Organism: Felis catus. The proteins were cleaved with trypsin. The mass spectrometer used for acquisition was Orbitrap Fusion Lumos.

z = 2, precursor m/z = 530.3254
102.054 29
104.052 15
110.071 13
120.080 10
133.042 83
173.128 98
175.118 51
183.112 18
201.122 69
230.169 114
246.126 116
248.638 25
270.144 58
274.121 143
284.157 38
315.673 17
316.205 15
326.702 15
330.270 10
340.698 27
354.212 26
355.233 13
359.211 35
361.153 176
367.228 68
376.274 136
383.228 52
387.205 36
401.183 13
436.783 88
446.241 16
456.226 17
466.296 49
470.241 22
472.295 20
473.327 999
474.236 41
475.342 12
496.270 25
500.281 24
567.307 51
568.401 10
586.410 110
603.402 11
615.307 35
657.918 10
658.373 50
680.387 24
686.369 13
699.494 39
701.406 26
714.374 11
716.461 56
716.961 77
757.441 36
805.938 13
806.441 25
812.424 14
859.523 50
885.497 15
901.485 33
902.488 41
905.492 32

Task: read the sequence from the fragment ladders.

Charge 2+ and m/z 530.3254 put the neutral mass of the precursor at 1058.636 Da.

In the y series, reading runs from the C-terminus and begins at water plus a proton (19.018):
y1 376.274: +357.256 = K(+229.16)
y2 473.327: +97.053 = P
y3 586.410: +113.083 = L/I
y4 699.494: +113.084 = L/I
y5 859.523: +160.029 = C(+57.02)
End of the y ladder to MH+: 200.12 = a gap (could be L/I + S, or T + V, in either order)

b series, N-terminal residue first, counted from a proton (1.007):
b2 201.122: +200.115 = a gap (could be L/I + S, or T + V, in either order)
b3 361.153: +160.031 = C(+57.02)
b4 474.236: +113.083 = L/I
MH+ - H2O - last b ion: 567.40 = a gap (residues unknown)

Together the steps give (200.115 Da)C[Carbamidomethyl]LLPK[TMT6plex], with each open stretch written as its mass. L stands for leucine or isoleucine, which have the same mass.

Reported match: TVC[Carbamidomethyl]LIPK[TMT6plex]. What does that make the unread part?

200.115 = TV (calculated 200.116)
Its calculated mass is 1058.636 Da, and the precursor gives 1058.636.

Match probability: 98%
Ions assigned: 133.042 [immonium C(cam)]; 173.128 [a(2)]; 183.112 [b(2)-18]; 201.122 [b(2)]; 230.169 [intact tag]; 246.126 [int C[Carbamidomethyl]L-28]; 274.121 [int C[Carbamidomethyl]L]; 361.153 [b(3)]; 376.274 [y(1)]; 387.205 [int C[Carbamidomethyl]LI]; 446.241 [a(4)]; 456.226 [b(4)-18]; 473.327 [y(2)]; 474.236 [b(4)]; 568.401 [y(3)-18]; 586.410 [y(3)]; 699.494 [y(4)]; 859.523 [y(5)]